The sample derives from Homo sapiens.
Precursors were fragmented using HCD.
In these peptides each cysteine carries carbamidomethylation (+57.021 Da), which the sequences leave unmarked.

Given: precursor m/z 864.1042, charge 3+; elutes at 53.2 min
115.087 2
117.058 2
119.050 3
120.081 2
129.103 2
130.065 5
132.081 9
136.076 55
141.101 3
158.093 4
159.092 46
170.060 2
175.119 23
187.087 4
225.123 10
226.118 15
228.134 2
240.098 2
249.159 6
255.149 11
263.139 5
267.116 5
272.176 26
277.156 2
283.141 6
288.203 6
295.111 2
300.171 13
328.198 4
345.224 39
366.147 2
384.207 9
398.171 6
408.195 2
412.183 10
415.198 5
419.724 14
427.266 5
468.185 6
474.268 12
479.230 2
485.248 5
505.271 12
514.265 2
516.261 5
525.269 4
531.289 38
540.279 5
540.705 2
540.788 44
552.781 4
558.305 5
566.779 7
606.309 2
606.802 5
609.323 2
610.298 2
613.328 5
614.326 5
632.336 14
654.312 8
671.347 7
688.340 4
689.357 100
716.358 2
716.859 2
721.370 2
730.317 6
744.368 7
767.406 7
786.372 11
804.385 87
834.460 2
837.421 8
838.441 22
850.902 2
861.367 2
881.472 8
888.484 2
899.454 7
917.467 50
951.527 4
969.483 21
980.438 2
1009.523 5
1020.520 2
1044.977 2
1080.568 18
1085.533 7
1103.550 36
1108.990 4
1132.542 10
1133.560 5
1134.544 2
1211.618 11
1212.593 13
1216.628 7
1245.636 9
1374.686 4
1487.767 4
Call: (ac)-SLPQGEKVQAMYIWIDGTGEGLR (99%)
Elemental formula: C115H180N30O36S | Monoisotopic mass: 2589.2897 Da | Error: +0.4 ppm | Cleavages seen: 17 of 22 | Protein match: Glutamine synthetase (GLUL, P15104) | Location: 19-41 | Taxon: Homo sapiens
Explained peaks: y7 (689.357), y8 (804.385), Y immonium (136.076), y9 (917.467), W immonium (159.092), b10^2+ (540.788), y3 (345.224), y5 (531.289), y10 (1103.550), internal IW-28 (272.176), y1 (175.119), b10 (1080.568), internal PQ (226.118), y6 (632.336), internal IW (300.171), y4 (474.268), b9^2+ (505.271), y8-18 (786.372), b11 (1211.618), b2-18 (225.123), internal PQGE (412.183), b14^2+ (837.421), b6 (654.312), b8 (881.472), y9-18 (899.454), y10-18 (1085.533), y7-18 (671.347), y11 (1216.628), internal PQG (283.141), y2 (288.203), internal YI-28 (249.159), internal PQGEK (540.279), internal KVQA (427.266), b9 (1009.523), y6-18 (614.326), internal MY-28 (267.116), internal WID (415.198), b12 (1374.686), y1-17 (158.093), b5 (525.269), b13 (1487.767), y3-17 (328.198), internal VQ (228.134), internal AMY (366.147), b11^2+ (606.309), internal YI (277.156), internal MYI (408.195), internal AMYI (479.230), internal MY (295.111), y5-17 (514.265)